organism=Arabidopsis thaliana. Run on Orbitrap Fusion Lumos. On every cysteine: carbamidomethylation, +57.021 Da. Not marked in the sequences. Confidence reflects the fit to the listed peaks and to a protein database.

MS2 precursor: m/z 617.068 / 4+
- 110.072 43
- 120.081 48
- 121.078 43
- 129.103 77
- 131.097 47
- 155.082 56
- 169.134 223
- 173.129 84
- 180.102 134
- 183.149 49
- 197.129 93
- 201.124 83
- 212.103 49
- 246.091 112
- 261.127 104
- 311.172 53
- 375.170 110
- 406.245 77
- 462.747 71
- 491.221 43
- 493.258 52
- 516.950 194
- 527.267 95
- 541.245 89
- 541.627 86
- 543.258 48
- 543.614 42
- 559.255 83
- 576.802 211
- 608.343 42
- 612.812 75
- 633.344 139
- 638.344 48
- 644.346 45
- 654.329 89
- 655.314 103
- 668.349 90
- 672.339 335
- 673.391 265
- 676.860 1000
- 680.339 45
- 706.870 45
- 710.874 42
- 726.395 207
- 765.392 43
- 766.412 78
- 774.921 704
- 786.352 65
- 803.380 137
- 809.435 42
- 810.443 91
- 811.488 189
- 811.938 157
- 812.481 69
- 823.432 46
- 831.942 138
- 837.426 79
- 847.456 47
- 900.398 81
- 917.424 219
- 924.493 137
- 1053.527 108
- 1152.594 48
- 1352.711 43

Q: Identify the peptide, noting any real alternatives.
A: LM[+15.9949]NPSLMNPVSLVENHPLCRK [secure, 99%]

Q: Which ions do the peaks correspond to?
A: {"110.072": "imm(H)", "129.103": "y1-18", "173.129": "SL-28 internal", "197.129": "b2-64", "201.124": "SL internal", "212.103": "NP internal", "246.091": "MN internal", "261.127": "b2", "311.172": "b3-64", "375.170": "b3", "462.747": "y7^2", "516.950": "y13^3", "527.267": "y8^2", "541.245": "b5-18", "543.258": "PSLMN internal", "559.255": "b5", "576.802": "y9^2", "608.343": "b6-64", "612.812": "precursor-17^4", "633.344": "y10^2", "644.346": "a6", "654.329": "b6-18", "655.314": "b6-17", "668.349": "y11-17^2", "672.339": "b6", "676.860": "y11^2", "726.395": "y12^2", "766.412": "y13-17^2", "774.921": "y13^2", "786.352": "b7-17", "803.380": "b7", "810.443": "y6", "823.432": "y14-17^2", "831.942": "y14^2", "900.398": "b8-17", "917.424": "b8", "924.493": "y7", "1053.527": "y8", "1152.594": "y9", "1352.711": "y11"}